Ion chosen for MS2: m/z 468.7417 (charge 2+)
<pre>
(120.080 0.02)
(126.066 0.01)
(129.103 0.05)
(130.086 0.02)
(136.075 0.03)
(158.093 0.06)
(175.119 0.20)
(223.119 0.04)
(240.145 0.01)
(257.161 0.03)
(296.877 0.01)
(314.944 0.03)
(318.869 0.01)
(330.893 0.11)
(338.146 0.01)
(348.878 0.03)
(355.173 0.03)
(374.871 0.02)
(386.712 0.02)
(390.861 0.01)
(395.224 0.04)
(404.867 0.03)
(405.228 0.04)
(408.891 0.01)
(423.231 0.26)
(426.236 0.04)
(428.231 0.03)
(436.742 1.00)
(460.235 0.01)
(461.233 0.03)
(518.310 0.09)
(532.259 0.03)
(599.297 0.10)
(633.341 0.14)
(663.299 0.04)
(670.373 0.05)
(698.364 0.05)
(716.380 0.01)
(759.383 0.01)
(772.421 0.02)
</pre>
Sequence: M(+15.99)RDIMVR (prob. 0.99)
Calculated mass: 935.4681 Da
Error: +0.8 ppm
Bonds covered: 6 of 6
Stretches of unproven order: none
Annotated peaks:
- y1, 175.119
- y3, 405.228
- y4, 518.310
- y5, 633.341
- y6++, 395.224
- b4, 532.259
- b5, 663.299
- y1-NH3, 158.093
- y2-NH3, 257.161
- y6-NH3, 772.421
- y6-NH3++, 386.712
- b2-CH4SO, 240.145
- b3-CH4SO, 355.173
- b5-CH4SO, 599.297
- b6-CH4SO, 698.364
- parent-CH4SO++, 436.742

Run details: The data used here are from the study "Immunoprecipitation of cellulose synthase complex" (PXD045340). The sample was prepared from Arabidopsis thaliana. Experimental condition: material: seedlings; genotype: expressing LTi6b-GFP; treatment: control bait LTi6b-GFP; time: 10 days old; extract: GFP-Trap immunoprecipitation, on-bead trypsin digest. The digest was prepared with trypsin. The spectra come from Q Exactive, and fragmentation was by HCD.